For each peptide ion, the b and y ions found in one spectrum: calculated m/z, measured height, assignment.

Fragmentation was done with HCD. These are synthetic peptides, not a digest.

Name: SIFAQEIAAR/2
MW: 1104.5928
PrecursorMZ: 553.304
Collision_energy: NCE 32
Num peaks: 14
175.12 110 y1
201.12 529 b2
246.16 90 y2
317.19 230 y3
344.19 80 y6++
348.19 220 b3
379.71 20 y7++
419.23 40 b4
430.28 300 y4
453.25 60 y8++
559.32 440 y5
687.38 639 y6
758.42 739 y7
905.48 999 y8

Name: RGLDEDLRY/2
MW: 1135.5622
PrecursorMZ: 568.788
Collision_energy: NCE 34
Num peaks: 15
182.08 260 y1
327.21 20 b3
338.18 50 y2
442.24 280 b4
451.27 979 y3
478.25 110 b8++
566.29 30 y4
571.28 80 b5
686.31 999 b6
695.34 100 y5
799.39 60 b7
810.36 20 y6
923.45 40 y7
955.50 10 b8
980.47 60 y8

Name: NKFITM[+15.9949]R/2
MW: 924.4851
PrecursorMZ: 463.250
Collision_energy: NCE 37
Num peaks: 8
175.12 590 y1
243.15 409 b2
342.18 227 y5++
390.21 409 b3
406.23 136 y6++
423.20 454 y3
536.29 908 y4
683.35 999 y5

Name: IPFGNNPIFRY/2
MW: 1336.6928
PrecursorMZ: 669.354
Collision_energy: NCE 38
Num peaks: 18
182.08 10 y1
211.14 160 b2
338.18 110 y2
348.20 20 y5++
358.21 30 b3
415.23 10 b4
485.25 130 y3
529.28 10 b5
598.33 70 y4
612.81 200 y10++
643.32 40 b6
695.39 819 y5
740.37 10 b7
809.43 240 y6
923.47 160 y7
980.49 999 y8
1127.56 959 y9
1224.62 260 y10

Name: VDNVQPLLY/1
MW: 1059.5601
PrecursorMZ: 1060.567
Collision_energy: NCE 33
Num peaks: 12
182.08 30 y1
215.10 110 b2
295.17 380 y2
329.15 999 b3
408.25 40 y3
428.21 450 b4
505.30 679 y4
556.27 150 b5
633.36 50 y5
653.33 50 b6
766.41 70 b7
879.49 30 b8

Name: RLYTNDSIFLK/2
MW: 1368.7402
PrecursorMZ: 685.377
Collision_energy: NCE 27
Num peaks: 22
147.11 450 y1
260.20 480 y2
270.19 10 b2
382.19 10 b6++
407.27 360 y3
425.71 110 b7++
433.26 20 b3
482.25 70 b8++
520.35 30 y4
555.78 110 b9++
607.38 270 y5
612.32 30 b10++
648.35 20 b5
722.41 20 y6
763.37 440 b6
850.41 360 b7
937.50 20 y8
963.49 999 b8
1100.56 20 y9
1110.56 989 b9
1213.65 40 y10
1223.64 549 b10

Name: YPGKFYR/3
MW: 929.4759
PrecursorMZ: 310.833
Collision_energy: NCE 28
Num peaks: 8
175.12 130 y1
307.18 50 y4++
335.69 80 y5++
338.18 150 y2
384.21 350 y6++
485.25 470 y3
613.35 220 y4
670.37 999 y5

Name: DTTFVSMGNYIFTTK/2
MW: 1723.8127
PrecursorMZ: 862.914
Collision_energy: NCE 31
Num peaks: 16
147.11 160 y1
217.08 70 b2
248.16 120 y2
318.13 170 b3
349.21 220 y3
465.20 190 b4
496.28 400 y4
564.27 80 b5
609.36 110 y5
772.42 80 y6
886.47 70 y7
943.49 430 y8
1074.53 240 y9
1161.56 999 y10
1260.63 340 y11
1407.70 90 y12

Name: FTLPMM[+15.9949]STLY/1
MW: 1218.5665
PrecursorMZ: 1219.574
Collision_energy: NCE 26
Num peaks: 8
590.30 20 b5
630.28 40 y5
737.34 90 b6
824.37 60 b7
858.37 999 y7
925.42 90 b8
971.46 170 y8
1038.50 150 b9

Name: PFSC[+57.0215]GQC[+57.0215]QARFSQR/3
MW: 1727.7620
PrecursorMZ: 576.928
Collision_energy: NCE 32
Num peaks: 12
175.12 80 y1
245.13 110 b2
303.18 10 y2
332.16 30 b3
526.76 20 y8++
537.28 30 y4
590.79 20 y9++
619.30 150 y10++
699.31 150 y11++
742.83 999 y12++
777.83 10 b13++
816.36 639 y13++